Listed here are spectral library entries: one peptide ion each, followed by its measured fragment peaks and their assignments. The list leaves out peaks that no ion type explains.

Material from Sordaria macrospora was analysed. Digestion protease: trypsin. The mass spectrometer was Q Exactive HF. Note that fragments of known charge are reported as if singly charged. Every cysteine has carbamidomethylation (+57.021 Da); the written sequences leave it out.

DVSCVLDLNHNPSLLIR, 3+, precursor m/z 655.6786
* 1063.608/4 y9
* 949.550/8 y8
* 812.505/10 y7
* 698.457/30 y6
* 514.367/2 y4
* 401.288/3 y3
* 347.139/7 internal VSC
* 288.203/2 y2
* 252.109/8 internal NH
* 248.070/15 internal SC
* 229.119/6 internal LD
* 215.103/19 b2
* 213.161/2 internal VL
* 201.124/6 internal SL
* 187.108/100 a2
* 185.165/3 internal VL-CO
* 175.120/21 y1
* 173.129/3 internal SL-CO
Estimated confidence: 99%

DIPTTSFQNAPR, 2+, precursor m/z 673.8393
* 1118.551/27 y10
* 1021.506/25 y9
* 920.456/39 y8
* 819.410/32 y7
* 732.382/6 y6
* 585.307/22 y5
* 272.172/30 y2
* 229.119/6 b2
* 201.124/100 a2
* 199.109/58 internal PT
* 181.097/33 internal PT-H2O
* 175.119/27 y1
* 171.113/65 internal PT-CO
* 158.094/6 y1-NH3
* 120.081/31 immonium F
Estimated confidence: 99%